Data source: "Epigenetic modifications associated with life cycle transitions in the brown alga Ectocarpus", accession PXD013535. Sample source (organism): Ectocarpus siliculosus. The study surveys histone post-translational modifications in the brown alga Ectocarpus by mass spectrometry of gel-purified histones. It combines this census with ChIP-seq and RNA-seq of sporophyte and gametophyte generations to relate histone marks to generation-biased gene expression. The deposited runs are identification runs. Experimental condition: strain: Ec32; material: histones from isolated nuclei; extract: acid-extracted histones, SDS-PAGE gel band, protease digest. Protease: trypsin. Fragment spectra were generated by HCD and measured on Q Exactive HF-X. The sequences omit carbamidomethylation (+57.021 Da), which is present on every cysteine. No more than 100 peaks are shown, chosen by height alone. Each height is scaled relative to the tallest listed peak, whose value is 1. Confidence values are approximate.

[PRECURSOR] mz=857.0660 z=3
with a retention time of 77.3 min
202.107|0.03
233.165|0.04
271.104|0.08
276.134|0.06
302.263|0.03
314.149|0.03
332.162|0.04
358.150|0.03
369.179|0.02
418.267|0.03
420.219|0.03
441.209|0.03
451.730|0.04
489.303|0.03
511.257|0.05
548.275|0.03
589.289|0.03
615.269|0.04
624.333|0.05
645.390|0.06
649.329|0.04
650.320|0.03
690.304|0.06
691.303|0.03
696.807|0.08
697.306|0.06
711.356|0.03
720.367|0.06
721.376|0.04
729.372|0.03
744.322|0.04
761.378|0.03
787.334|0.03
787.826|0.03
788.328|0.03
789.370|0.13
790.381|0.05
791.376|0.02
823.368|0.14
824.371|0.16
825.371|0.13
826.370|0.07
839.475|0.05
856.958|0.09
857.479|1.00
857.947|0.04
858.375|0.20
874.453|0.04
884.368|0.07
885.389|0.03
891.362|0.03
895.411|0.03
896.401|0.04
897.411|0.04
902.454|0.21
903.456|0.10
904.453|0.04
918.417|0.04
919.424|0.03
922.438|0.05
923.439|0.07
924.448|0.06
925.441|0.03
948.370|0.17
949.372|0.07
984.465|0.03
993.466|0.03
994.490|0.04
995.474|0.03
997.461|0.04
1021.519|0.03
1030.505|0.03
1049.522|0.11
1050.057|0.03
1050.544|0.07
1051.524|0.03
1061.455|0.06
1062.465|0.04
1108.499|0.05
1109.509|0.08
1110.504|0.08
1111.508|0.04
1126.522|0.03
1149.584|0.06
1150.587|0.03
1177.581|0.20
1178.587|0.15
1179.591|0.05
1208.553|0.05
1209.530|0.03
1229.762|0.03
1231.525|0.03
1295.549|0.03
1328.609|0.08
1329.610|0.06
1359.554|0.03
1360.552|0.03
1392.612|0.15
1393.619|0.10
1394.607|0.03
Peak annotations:
271.104	y2
314.149	internal PSF-H2O
332.162	internal PSF
441.209	y4
451.730	b7(2+)
589.289	b9(2+)
615.269	y6
690.304	b5
691.303	b5 M+1
696.807	y13(2+)
697.306	y13(2+) M+1
744.322	y7
761.378	a6
789.370	b6
874.453	a7
884.368	y9-CH4SO
891.362	y8
902.454	b7
903.456	b7 M+1
904.453	b7 M+2
948.370	y9
949.372	y9 M+1
997.461	y10-CH4SO
1049.522	b8
1061.455	y10
1062.465	y10 M+1
1149.584	a9
1150.587	a9 M+1
1177.581	b9
1178.587	b9 M+1
1179.591	b9 M+2
1295.549	y12
1328.609	y13-CH4SO
1329.610	y13-CH4SO M+1
1392.612	y13
1393.619	y13 M+1
Interpretation: FRCPEVLFQPSFIGM(ox)ESSGIHD 99%
Formula: C114H169N29O35S2
Monoisotopic mass: 2568.1777 Da
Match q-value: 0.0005
From protein: Actin (ACT1, D7FQK6)
Taxon: Ectocarpus siliculosus
Measured neutral mass: 2568.176 Da
Termini: one end was not made by the enzyme
Stretches of unproven order: F1-E5, S11-F12, G19-I20, H21-D22